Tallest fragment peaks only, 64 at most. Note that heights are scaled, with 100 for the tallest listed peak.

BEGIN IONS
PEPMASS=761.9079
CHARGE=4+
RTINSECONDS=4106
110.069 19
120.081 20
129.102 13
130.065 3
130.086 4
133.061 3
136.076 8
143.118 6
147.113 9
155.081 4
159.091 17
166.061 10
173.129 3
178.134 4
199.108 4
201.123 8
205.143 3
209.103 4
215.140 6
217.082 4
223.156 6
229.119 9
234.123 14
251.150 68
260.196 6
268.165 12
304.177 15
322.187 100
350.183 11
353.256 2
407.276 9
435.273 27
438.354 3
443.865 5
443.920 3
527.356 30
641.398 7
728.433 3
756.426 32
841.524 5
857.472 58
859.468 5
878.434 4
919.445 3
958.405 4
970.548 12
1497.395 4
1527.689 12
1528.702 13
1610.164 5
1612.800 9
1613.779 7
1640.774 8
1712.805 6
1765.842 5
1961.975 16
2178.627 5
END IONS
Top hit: LHALPEEDWDGVRVVTSGIITDNPGLLK
Estimated confidence: probable, 90%
Modified residues: none | Molecular formula: C136H218N36O43 | Monoisotopic mass: 3043.5978 Da | Precursor error: +1.5 ppm | Matched intensity: 70% | Bond coverage: 11 of 27 | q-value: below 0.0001 | Observed mass: 3043.602 Da | Residues whose order the peaks leave open: L1-H2, P5-G18, P24-L26
Peak assignments: y(1)+ at 147.113, y(2)+ at 260.196, y(5)+ at 527.356, y(6)+ at 641.398, y(7)+ at 756.426, y(8)+ at 857.472, y(9)+ at 970.548, b(2)+ at 251.150, b(3)+ at 322.187, b(4)+ at 435.273, b(18)+ at 1961.975, y(1)-H2O+ at 129.102, y(1)-NH3+ at 130.086, b(3)-H2O+ at 304.177, a(2)+ at 223.156, a(4)+ at 407.276, PG internal at 155.081, VT-CO internal at 173.129, VT internal at 201.123, HA internal at 209.103, IT internal at 215.140, TD internal at 217.082, PGL internal at 268.165, imm. H at 110.069, imm. W at 159.091

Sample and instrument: Recorded for this sample: material: cell pellet. Proteins were proteolysed with trypsin. The mass spectrometer used for acquisition was Q Exactive.